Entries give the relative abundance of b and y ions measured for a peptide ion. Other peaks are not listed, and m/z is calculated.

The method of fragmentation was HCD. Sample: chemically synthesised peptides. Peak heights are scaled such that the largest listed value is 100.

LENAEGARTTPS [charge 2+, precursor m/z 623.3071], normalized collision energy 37
203.103: 82 "y2"
243.134: 56 "b2"
304.150: 4 "y3"
357.177: 26 "b3"
428.214: 5 "b4"
561.299: 10 "y5"
632.336: 9 "y6"
689.358: 98 "y7"
818.400: 76 "y8"
841.416: 6 "b8"
889.437: 53 "y9"
942.464: 5 "b9"
1003.480: 100 "y10"
1043.512: 15 "b10"
1132.523: 17 "y11"

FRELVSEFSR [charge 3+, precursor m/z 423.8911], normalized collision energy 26
175.119: 9 "y1"
205.113: 3 "y3 2+"
217.113: 2 "b3 2+"
262.151: 18 "y2"
273.655: 3 "b4 2+"
304.177: 3 "b2"
313.151: 4 "y5 2+"
366.706: 4 "b6 2+"
409.219: 76 "y3"
433.219: 21 "b3"
538.262: 32 "y4"
546.303: 92 "b4"
625.294: 100 "y5"
645.372: 36 "b5"
724.362: 3 "y6"
732.404: 7 "b6"
861.446: 5 "b7"

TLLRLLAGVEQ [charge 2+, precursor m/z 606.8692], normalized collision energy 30
147.076: 100 "y1"
215.139: 9 "b2"
276.119: 33 "y2"
375.187: 2 "y3"
419.779: 5 "b8 2+"
432.209: 6 "y4"
469.313: 3 "b9 2+"
484.324: 8 "b4"
503.246: 8 "y5"
533.835: 1 "b10 2+"
597.408: 6 "b5"
710.492: 33 "b6"
781.529: 40 "b7"
838.551: 50 "b8"
885.515: 4 "y8"
937.619: 93 "b9"
998.599: 14 "y9"
1066.662: 79 "b10"

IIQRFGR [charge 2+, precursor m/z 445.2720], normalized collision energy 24
175.119: 96 "y1"
227.175: 100 "b2"
232.140: 15 "y2"
332.188: 59 "y5 2+"
355.234: 22 "b3"
379.209: 67 "y3"
388.730: 85 "y6 2+"
511.335: 44 "b4"
535.310: 26 "y4"
658.404: 11 "b5"
663.369: 70 "y5"
715.425: 78 "b6"
776.453: 19 "y6"

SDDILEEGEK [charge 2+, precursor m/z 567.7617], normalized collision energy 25
147.113: 3 "y1"
203.066: 31 "b2"
318.093: 68 "b3"
333.177: 8 "y3"
431.177: 20 "b4"
462.219: 13 "y4"
544.261: 6 "b5"
591.262: 38 "y5"
673.304: 2 "b6"
704.346: 100 "y6"
817.430: 21 "y7"
932.457: 44 "y8"
1047.484: 3 "y9"

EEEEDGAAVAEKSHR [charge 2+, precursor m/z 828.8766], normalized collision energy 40
175.119: 62 "y1"
259.092: 75 "b2"
312.178: 25 "y2"
388.135: 14 "b3"
399.210: 42 "y3"
413.730: 6 "y7 2+"
449.249: 7 "y8 2+"
484.767: 2 "y9 2+"
513.278: 8 "y10 2+"
517.178: 2 "b4"
527.305: 61 "y4"
570.791: 4 "y11 2+"
632.205: 1 "b5"
635.313: 2 "y12 2+"
656.347: 32 "y5"
689.226: 1 "b6"
699.834: 1 "y13 2+"
727.385: 100 "y6"
760.263: 2 "b7"
826.453: 58 "y7"
831.300: 1 "b8"
897.490: 73 "y8"
968.527: 21 "y9"
1025.549: 61 "y10"
1140.576: 37 "y11"
1269.618: 14 "y12"
1398.661: 7 "y13"

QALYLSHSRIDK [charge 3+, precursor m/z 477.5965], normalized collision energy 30
147.113: 18 "y1"
200.103: 9 "b2"
262.140: 6 "y2"
309.682: 2 "y5 2+"
313.187: 3 "b3"
375.224: 3 "y3"
378.212: 34 "y6 2+"
407.216: 1 "b7 2+"
421.728: 74 "y7 2+"
478.270: 98 "y8 2+"
531.325: 9 "y4"
559.801: 100 "y9 2+"
616.343: 43 "y10 2+"
618.357: 40 "y5"
642.838: 11 "b11 2+"
651.862: 14 "y11 2+"
755.416: 22 "y6"
842.448: 39 "y7"
955.532: 10 "y8"
1118.595: 1 "y9"